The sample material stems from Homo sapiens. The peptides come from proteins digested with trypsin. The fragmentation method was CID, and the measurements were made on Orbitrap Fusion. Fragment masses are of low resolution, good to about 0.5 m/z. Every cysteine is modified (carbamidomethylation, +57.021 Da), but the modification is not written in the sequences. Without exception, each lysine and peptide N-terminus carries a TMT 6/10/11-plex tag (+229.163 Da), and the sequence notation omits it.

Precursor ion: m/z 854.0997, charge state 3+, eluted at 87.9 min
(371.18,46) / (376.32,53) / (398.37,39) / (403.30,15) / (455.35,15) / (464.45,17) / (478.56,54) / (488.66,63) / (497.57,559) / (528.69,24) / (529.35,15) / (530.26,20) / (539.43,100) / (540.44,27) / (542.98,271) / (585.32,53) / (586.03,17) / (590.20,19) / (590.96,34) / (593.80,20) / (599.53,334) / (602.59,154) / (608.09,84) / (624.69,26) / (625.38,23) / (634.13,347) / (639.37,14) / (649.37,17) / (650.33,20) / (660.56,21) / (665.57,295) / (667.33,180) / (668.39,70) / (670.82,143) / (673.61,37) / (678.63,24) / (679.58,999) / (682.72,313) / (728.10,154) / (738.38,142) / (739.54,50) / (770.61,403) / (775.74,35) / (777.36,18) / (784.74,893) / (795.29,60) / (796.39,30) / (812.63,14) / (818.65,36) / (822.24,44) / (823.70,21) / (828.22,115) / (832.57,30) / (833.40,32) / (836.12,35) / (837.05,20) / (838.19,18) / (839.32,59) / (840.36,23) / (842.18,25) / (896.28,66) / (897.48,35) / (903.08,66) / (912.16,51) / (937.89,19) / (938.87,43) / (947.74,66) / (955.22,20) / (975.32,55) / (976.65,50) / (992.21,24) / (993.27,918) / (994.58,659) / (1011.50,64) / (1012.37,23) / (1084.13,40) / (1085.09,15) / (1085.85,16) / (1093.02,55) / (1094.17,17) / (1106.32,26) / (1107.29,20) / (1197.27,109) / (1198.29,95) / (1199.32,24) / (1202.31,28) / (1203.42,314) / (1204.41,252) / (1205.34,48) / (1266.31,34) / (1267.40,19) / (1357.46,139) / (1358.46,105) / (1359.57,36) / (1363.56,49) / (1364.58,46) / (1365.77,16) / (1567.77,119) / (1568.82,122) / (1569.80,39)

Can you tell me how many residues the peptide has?
It contains 18 residues.

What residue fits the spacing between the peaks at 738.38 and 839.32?
Peak-to-peak difference 100.94; matches threonine (T), residue mass 101.05.

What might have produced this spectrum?
GWGHQCELCPLPGTAQYK
Assignment confidence: 99%

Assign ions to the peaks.
m/z 376.32: y(1)
m/z 497.57: y(7)++
m/z 530.26: b(3)
m/z 539.43: y(2)
m/z 540.44: y(2) 13C
m/z 542.98: b(7)++
m/z 599.53: b(8)++
m/z 602.59: y(9)++
m/z 667.33: y(3) or b(4)
m/z 679.58: b(9)++
m/z 682.72: y(10)++
m/z 728.10: b(10)++
m/z 738.38: y(4)
m/z 739.54: y(4) 13C
m/z 784.74: b(11)++
m/z 795.29: b(5)
m/z 796.39: b(5) 13C
m/z 839.32: y(5)
m/z 840.36: y(5) 13C
m/z 993.27: y(7)
m/z 1011.50: b(16)++
m/z 1093.02: b(17)++
m/z 1197.27: b(8)
m/z 1198.29: b(8) 13C
m/z 1203.42: y(9)
m/z 1204.41: y(9) 13C
m/z 1357.46: b(9)
m/z 1358.46: b(9) 13C
m/z 1363.56: y(10)
m/z 1364.58: y(10) 13C
m/z 1567.77: b(11)
m/z 1568.82: b(11) 13C

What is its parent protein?
Fibrillin-2 (FBN2, P35556), residues 2417 to 2434.

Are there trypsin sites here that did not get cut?
It has none.

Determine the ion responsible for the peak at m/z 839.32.
The ion y(5) gives the peak at m/z 839.32; it corresponds to the last 5 residues (TAQYK), charge 1+.